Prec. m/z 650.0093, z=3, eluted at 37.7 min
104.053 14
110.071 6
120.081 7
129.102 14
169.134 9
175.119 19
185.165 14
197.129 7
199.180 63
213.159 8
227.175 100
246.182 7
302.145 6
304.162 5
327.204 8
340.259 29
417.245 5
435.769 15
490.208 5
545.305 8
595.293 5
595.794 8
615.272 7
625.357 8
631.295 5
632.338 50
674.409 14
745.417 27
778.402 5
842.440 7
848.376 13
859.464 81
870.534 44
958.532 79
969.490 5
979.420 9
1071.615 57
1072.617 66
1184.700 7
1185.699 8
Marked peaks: immonium M = 104.05 | immonium F = 120.08 | y1-H2O = 129.10 | y2 = 246.18 | y8++ = 435.77 | b5-H2O = 615.27 | y6 = 674.41 | y15-NH3++ = 778.40 | b8 = 848.38 | y8 = 870.53 | b9 = 979.42
Possible sequences:
1. LFDQESGAMVPVTVIDVK	90%
Chemical formula: C87H142N20O28S
Calculated mass: 1947.0023 Da
Mass error: +1.9 ppm
Intensity explained: 18%
Bonds covered: 5 of 17
Source protein: Large ribosomal subunit protein uL3 (rplC, B2UMU0)
Residues: 15-32
Protein's organism: Akkermansia muciniphila
Neutral mass: 1947.006 Da
Probably mixed in: ILIVNLSQLER (2+, m/z 649.40): y1 = 175.12 | b2 = 227.18 | y2 = 304.16 | b3 = 340.26 | y3 = 417.25 | y4 = 545.31 | y5 = 632.34 | y6 = 745.42 | y7 = 859.46 | y8 = 958.53 | y9 = 1071.62 | y10 = 1184.70

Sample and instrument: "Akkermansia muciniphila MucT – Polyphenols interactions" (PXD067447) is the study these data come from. Species sampled: Akkermansia muciniphila ATCC BAA-835. Protease for the digest: trypsin. How were the spectra acquired? On Orbitrap Exploris 480, using HCD.